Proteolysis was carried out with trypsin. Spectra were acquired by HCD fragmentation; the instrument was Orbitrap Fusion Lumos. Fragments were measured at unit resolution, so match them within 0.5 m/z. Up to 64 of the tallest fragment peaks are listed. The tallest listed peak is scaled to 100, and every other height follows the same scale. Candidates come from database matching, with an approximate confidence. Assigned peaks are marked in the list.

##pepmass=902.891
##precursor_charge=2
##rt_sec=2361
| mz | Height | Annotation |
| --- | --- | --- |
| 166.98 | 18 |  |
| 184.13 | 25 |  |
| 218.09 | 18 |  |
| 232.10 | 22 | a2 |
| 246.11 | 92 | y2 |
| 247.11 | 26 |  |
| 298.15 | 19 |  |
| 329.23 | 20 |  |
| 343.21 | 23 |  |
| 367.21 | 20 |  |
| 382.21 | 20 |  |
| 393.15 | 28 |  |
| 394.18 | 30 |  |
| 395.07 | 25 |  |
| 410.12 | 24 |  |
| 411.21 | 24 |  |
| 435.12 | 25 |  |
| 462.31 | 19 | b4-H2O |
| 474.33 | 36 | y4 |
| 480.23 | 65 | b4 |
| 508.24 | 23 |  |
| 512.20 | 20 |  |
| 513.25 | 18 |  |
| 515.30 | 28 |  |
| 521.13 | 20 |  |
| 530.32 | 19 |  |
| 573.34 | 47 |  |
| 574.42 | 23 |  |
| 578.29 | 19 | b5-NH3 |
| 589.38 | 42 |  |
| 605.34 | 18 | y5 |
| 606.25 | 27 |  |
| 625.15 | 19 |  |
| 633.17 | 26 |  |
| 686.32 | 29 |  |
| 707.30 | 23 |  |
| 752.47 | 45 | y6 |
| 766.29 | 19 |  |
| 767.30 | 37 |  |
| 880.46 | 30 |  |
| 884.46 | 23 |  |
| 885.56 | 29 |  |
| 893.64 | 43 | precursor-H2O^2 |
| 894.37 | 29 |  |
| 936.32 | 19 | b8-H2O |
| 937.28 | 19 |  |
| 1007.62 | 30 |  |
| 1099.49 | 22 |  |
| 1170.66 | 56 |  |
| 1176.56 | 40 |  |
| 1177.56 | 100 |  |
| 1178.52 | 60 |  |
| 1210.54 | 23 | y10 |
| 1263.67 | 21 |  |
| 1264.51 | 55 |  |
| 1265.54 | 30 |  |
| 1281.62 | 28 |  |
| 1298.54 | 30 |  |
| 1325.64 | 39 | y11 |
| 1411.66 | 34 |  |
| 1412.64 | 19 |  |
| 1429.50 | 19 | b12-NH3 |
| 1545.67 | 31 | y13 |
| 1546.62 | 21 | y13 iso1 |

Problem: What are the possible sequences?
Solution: QMGYDDDEVFMDIVK
Posterior probability: 99%

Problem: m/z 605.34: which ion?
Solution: The ion y5 accounts for m/z 605.34: the last 5 residues (MDIVK), charge 1+.

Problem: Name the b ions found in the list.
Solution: b4.

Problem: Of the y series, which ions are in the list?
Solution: y2, y4, y5, y6, y10, y11 and y13.

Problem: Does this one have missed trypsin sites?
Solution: None.